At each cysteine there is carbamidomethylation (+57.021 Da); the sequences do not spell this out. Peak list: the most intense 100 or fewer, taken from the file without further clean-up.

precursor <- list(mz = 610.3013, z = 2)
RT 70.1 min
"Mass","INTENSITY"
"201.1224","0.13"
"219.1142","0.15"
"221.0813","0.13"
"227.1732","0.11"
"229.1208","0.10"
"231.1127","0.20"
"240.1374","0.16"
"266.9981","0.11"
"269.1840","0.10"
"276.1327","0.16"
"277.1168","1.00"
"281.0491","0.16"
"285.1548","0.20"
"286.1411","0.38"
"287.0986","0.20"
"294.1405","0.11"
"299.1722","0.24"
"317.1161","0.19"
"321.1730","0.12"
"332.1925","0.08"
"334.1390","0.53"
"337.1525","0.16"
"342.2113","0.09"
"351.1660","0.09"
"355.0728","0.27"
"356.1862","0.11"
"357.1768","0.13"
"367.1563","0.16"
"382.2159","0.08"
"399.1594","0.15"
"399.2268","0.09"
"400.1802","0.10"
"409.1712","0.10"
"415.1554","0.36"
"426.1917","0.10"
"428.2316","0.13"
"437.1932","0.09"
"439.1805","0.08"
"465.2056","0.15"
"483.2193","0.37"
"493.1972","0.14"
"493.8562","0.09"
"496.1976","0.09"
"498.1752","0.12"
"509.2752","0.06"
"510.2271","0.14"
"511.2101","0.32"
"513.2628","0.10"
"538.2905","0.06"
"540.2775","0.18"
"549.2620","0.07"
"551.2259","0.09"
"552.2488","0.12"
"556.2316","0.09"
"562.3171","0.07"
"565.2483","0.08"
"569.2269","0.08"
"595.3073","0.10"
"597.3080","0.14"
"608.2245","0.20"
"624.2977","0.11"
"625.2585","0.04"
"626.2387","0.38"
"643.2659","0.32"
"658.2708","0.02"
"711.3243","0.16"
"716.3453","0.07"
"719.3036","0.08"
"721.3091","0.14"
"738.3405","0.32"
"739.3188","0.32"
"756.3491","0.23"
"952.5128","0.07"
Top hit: DLGADNGLIGQF
Confidence in the match: confident, 99%
PTMs: none | Chemical formula: C53H82N14O19 | Bond coverage: 7 of 11 | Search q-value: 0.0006 | Precursor neutral mass: 1218.588 Da | Cleavage: one end was not made by the enzyme | Residues whose order the peaks leave open: D1-L2, D5-G7, Q11-F12
What each peak is:
- 201.1224: a_2
- 229.1208: b_2
- 276.1327: y_2-H2O
- 277.1168: y_2-NH3
- 285.1548: NGL internal
- 286.1411: b_3
- 287.0986: DNG internal
- 294.1405: y_2
- 299.1722: IGQ internal
- 334.1390: y_3-NH3
- 351.1660: y_3
- 357.1768: b_4
- 400.1802: DNGL internal
- 569.2269: b_6-NH3
- 625.2585: b_7-H2O
- 626.2387: b_7-NH3
- 643.2659: b_7
- 738.3405: b_8-H2O
- 739.3188: b_8-NH3
- 756.3491: b_8

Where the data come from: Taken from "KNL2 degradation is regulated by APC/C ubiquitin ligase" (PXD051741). The material is from Arabidopsis thaliana. Recorded for this sample: extract: IgG bead affinity purification, in-gel tryptic digest. Proteins were proteolysed with trypsin. MS used: maXis.